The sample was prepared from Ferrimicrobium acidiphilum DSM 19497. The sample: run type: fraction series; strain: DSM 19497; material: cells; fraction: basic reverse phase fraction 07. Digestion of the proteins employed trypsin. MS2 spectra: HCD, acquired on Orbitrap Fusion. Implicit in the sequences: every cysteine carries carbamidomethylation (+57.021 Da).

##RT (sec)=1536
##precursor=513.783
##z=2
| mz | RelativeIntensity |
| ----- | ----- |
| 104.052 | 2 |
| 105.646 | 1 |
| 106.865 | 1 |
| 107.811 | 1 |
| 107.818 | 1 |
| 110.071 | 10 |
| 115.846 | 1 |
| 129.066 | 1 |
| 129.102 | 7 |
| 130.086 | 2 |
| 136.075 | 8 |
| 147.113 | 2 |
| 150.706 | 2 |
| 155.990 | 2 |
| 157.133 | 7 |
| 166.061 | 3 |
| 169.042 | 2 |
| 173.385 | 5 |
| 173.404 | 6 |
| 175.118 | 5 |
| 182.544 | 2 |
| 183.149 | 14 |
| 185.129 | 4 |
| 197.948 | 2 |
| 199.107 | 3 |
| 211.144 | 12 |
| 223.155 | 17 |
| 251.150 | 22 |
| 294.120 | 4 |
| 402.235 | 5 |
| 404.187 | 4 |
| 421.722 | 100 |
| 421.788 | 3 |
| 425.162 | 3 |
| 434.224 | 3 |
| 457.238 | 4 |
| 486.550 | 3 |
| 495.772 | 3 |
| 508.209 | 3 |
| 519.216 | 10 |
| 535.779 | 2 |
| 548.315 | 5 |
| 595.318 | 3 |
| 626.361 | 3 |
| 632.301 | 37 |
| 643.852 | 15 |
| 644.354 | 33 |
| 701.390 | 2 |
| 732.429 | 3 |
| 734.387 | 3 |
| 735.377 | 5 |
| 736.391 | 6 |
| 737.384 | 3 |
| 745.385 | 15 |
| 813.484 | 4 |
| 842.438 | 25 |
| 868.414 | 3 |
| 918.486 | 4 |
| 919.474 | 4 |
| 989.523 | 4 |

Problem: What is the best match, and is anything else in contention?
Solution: LAPLIDNDR (0.99)

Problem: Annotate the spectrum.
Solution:
ion	m/z
a2	157.133
y1	175.118
int(PL-CO)	183.149
b2	185.129
int(PL)	211.144
y3	404.187
y7²⁺	421.722
y8²⁺	457.238
y4	519.216
y5	632.301
y6	745.385
y7	842.438

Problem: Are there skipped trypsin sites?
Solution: None present.

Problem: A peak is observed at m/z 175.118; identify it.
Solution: m/z 175.118 is labelled y1, which refers to the last residue (R), charge 1+.

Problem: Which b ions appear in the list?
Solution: b2.

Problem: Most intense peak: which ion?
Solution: The signal at m/z 421.722 corresponds to y7²⁺, namely the last 7 residues (PLIDNDR), charge 2+.